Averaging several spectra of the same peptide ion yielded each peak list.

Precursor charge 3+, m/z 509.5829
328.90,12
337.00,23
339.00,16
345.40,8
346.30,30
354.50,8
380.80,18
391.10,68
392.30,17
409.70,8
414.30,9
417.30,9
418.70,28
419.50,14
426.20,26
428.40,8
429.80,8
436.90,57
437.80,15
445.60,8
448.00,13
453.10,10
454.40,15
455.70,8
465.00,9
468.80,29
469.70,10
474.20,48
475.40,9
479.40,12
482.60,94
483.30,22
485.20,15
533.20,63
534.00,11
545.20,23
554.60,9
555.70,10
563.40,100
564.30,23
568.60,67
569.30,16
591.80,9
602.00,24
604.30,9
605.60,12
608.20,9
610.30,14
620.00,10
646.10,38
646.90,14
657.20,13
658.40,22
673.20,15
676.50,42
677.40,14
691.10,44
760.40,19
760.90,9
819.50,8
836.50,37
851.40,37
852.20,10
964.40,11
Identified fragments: 391.10: y3 +PFK, 563.40: y5 +AT, 676.50: y6 +L, 836.50: y7 +C[Carbamidomethyl], 418.70: y7^2, 454.40: y8^2 +A, 533.20: b6, 346.30: b8^2 +SA, 851.40: b9 +C[Carbamidomethyl], 426.20: b9^2, 964.40: b10 +L, 482.60: b10^2, 568.60: b12^2 +AT, 691.10: b14^2 +PF, 658.40: y6-H2O, 819.50: y7-NH3, 392.30: y3 M+1, 564.30: y5 M+1, 677.40: y6 M+1
Likeliest peptide: AM[Oxidation]ASGVSAC[Carbamidomethyl]LATPFK
Assignment confidence: strong, 90%
Other candidates: nothing close
Modifications: oxidation on M2 and carbamidomethylation on C9; Molecular formula: C65H107N17O21S2; Theoretical neutral mass: 1525.7269 Da; Share of listed intensity explained: 52%; Source protein: 3-oxoacyl-[acyl-carrier-protein] synthase 1 (fabB, P0A953); Position in protein: 137-151; Species: Escherichia coli

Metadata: The specimen is from Escherichia coli. Fragmentation used: CID. Low-resolution MS/MS; allow 0.5 m/z on fragment masses.